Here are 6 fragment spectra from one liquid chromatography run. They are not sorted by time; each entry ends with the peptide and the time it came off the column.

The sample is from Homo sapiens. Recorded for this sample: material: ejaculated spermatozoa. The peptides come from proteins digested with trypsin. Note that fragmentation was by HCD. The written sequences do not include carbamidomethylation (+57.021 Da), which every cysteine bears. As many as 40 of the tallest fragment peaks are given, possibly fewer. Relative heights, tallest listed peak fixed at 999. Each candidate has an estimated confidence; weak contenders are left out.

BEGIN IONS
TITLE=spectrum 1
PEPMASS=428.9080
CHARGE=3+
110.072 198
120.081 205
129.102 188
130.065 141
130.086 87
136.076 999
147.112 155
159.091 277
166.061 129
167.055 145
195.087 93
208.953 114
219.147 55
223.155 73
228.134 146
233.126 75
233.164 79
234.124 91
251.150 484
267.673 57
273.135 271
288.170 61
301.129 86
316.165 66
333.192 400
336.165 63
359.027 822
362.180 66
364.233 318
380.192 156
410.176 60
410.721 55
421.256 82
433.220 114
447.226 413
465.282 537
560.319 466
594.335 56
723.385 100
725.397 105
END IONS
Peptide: IHLTPYINWK
Assignment confidence: 0.99
Alternative assignments: nothing close
Identified fragments: H immonium 110.072 | y1-H2O+ 129.102 | y1-NH3+ 130.086 | Y immonium 136.076 | y1+ 147.112 | W immonium 159.091 | a2+ 223.155 | int IN 228.134 | b2+ 251.150 | int NW-CO 273.135 | int NW 301.129 | y2-NH3+ 316.165 | y2+ 333.192 | b3+ 364.233 | y6++ 410.721 | b4+ 465.282 | y4+ 560.319 | y5+ 723.385 | b6+ 725.397
RT (min): 58.8

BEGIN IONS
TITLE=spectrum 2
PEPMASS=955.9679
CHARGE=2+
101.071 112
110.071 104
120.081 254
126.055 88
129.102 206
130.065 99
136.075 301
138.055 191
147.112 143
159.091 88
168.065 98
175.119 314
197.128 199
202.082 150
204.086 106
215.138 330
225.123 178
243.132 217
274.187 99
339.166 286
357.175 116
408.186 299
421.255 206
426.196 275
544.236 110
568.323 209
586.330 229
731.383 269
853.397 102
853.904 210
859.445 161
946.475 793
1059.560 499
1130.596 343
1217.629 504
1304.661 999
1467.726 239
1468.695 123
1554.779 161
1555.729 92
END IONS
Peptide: ELNSYSSALSQYFFVR
Assignment confidence: 0.99
Alternative assignments: nothing close
Identified fragments: Q immonium 101.071 | F immonium 120.081 | Y immonium 136.075 | y1+ 175.119 | int NS 202.082 | a2+ 215.138 | b2-H2O+ 225.123 | b2+ 243.132 | y2+ 274.187 | b3-H2O+ 339.166 | b3+ 357.175 | y3+ 421.255 | b4-H2O+ 426.196 | y4+ 568.323 | y5+ 731.383 | y6+ 859.445 | y7+ 946.475 | y8+ 1059.560 | y9+ 1130.596 | y10+ 1217.629 | y11+ 1304.661 | y12+ 1467.726
RT (min): 71.2

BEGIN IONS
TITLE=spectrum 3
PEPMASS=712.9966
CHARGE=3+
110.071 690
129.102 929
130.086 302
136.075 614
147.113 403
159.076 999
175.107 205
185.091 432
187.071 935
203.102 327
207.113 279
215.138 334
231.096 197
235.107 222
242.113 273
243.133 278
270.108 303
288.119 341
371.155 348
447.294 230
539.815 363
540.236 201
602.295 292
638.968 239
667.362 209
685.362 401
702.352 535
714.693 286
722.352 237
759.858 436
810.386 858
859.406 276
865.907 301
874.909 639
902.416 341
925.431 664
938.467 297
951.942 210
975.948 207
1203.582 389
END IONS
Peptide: DATTETDSLGSSLHCDKTAK
Assignment confidence: 0.99
Alternative assignments: nothing close
Identified fragments: H immonium 110.071 | y1-H2O+ 129.102 | y1-NH3+ 130.086 | y1+ 147.113 | a2+ 159.076 | int TT-CO 175.107 | int TT-H2O 185.091 | b2+ 187.071 | int TT 203.102 | int TE 231.096 | b3-H2O+ 270.108 | b3+ 288.119 | b4-H2O+ 371.155 | y4+ 447.294 | y11++ 602.295 | y13++ 702.352 | y6+ 722.352 | y14++ 759.858 | y15++ 810.386 | y7+ 859.406 | y16-H2O++ 865.907 | y16++ 874.909 | y17++ 925.431 | y18++ 975.948 | y11+ 1203.582
RT (min): 27.2

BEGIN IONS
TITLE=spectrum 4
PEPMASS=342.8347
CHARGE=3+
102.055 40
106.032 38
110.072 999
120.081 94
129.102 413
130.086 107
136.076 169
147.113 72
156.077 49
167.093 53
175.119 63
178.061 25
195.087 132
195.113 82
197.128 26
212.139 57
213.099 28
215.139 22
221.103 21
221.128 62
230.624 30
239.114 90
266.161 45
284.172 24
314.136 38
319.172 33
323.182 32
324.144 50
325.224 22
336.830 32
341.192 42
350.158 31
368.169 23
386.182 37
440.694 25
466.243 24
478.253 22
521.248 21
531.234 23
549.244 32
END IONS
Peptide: HTFYHGHK
Assignment confidence: 0.99
Alternative assignments: nothing close
Identified fragments: H immonium 110.072 | F immonium 120.081 | y1-H2O+ 129.102 | y1-NH3+ 130.086 | Y immonium 136.076 | y1+ 147.113 | int HG-CO 167.093 | int HG 195.087 | b2-H2O+ 221.103 | b2+ 239.114 | y2-H2O+ 266.161 | y2+ 284.172 | y3-H2O+ 323.182 | prec-H2O+++ 336.830 | y3+ 341.192 | b3-H2O+ 368.169 | b3+ 386.182 | b7++ 440.694 | y4+ 478.253 | a4+ 521.248 | b4-H2O+ 531.234 | b4+ 549.244
RT (min): 6.3

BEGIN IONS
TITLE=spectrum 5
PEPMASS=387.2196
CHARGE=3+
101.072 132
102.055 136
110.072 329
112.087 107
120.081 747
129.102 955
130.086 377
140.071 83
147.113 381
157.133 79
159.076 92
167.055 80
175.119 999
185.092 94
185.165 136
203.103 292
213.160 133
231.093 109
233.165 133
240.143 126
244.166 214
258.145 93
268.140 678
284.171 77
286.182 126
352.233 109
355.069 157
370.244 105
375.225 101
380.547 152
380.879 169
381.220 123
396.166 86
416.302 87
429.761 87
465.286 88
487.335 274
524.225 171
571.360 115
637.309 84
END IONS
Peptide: TEASGNIAIRK
Assignment confidence: 0.99
Alternative assignments: nothing close
Identified fragments: E immonium 102.055 | R-NH3 immonium 112.087 | y1-H2O+ 129.102 | y1-NH3+ 130.086 | y1+ 147.113 | a2+ 203.103 | prec-H2O+++ 381.220 | y3+ 416.302 | y8++ 429.761 | y4+ 487.335
RT (min): 12.4

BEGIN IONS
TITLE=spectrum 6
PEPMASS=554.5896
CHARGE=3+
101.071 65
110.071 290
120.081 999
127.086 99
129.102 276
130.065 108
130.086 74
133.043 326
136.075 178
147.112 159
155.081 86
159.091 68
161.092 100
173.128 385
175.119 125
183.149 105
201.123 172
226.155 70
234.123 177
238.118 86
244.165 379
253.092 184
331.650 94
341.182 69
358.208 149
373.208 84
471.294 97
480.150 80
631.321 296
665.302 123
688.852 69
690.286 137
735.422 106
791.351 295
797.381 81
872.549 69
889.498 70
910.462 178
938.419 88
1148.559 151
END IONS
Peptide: NFDHPIFCCLNPK
Assignment confidence: 0.99
Alternative assignments: nothing close
Identified fragments: H immonium 110.071 | F immonium 120.081 | y1-H2O+ 129.102 | y1-NH3+ 130.086 | C(cam) immonium 133.043 | y1+ 147.112 | y2-H2O+ 226.155 | a2+ 234.123 | y2+ 244.165 | int DH 253.092 | y3-NH3+ 341.182 | y3+ 358.208 | y4+ 471.294 | y5+ 631.321 | y6+ 791.351 | y7+ 938.419 | y9+ 1148.559
RT (min): 55.3